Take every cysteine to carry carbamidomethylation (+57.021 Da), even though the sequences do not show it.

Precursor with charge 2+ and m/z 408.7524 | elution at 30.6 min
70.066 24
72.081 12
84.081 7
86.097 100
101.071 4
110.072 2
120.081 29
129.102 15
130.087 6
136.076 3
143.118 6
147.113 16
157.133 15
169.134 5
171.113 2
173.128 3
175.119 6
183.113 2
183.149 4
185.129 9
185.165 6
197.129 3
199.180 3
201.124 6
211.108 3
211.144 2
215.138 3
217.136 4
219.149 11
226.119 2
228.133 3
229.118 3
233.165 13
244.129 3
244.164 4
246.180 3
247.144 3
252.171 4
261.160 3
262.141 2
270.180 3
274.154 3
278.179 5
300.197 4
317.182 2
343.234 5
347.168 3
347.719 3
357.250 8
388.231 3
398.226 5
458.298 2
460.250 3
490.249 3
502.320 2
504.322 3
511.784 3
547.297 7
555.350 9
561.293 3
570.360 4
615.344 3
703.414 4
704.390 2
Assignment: FVLNPVK
Certainty: 80%
Alternative assignments: something else (prob. 20%)
Peak annotations: Imm-L/I (86.097), Imm-F (120.081), Imm-P (70.066), y1 (147.113), y1-H2O (129.102), Imm-V (72.081), a2 (219.149), Imm-K-NH3 (84.081), y1-NH3 (130.087), internal PV-CO (169.134), y3 (343.234), y5 (570.360), internal PV (197.129), y2 (246.180), b2 (247.144), internal LN (228.133)

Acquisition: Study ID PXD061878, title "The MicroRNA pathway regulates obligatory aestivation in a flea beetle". The sample originates from Psylliodes chrysocephalus. Sample conditions: material: whole body, adult females (pool of 4). Proteins were digested with trypsin. The mass spectrometer used was Q Exactive, with HCD as the fragmentation method.